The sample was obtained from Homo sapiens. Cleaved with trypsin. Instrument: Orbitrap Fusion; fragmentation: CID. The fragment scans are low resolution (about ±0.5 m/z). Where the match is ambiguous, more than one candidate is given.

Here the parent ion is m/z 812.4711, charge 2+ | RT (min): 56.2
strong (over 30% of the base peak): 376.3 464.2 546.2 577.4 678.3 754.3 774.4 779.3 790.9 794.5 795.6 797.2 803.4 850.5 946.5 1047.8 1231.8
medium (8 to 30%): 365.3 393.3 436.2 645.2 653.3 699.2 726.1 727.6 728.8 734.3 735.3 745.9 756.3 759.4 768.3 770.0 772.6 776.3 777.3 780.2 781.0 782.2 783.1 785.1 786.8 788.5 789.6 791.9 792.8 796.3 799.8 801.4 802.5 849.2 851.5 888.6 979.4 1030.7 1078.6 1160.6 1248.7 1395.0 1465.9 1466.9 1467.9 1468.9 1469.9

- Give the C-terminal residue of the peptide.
  K, lysine.

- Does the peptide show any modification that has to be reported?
  Yes, it has a TMT 6/10/11-plex tag on the N-terminus, acetylation on K9 and a TMT 6/10/11-plex tag on K10.

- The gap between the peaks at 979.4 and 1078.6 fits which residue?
  The step is 99.2; valine (V) has residue mass 99.1 and matches it.

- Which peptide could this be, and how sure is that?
  (+229.16)-YALTGDEVK(+42.01)K(+229.16)
Probability correct: 99%
Other candidates: none

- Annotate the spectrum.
  774.4	y4
850.5	b6
1047.8	y7
464.2	b2
678.3	b4
946.5	y6
577.4	b3
546.2	y2
803.4	parent-18^2+
1231.8	y9
376.3	y1
979.4	b7
735.3	b5
645.2	y3
1160.6	y8
1248.7	b9
393.3	b1
1078.6	b8
851.5	b6 iso1
365.3	a1
436.2	a2

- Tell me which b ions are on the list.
  b1, b2, b3, b4, b5, b6, b7, b8 and b9.

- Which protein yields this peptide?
  Small ribosomal subunit protein eS4, X isoform (RPS4X, P62701), residues 54 to 63; the same sequence is also encoded elsewhere (other genes: 2).

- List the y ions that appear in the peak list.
  y1, y2, y3, y4, y6, y7, y8 and y9.

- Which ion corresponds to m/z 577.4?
  The signal at m/z 577.4 corresponds to b3, namely the first 3 residues (YAL), charge 1+.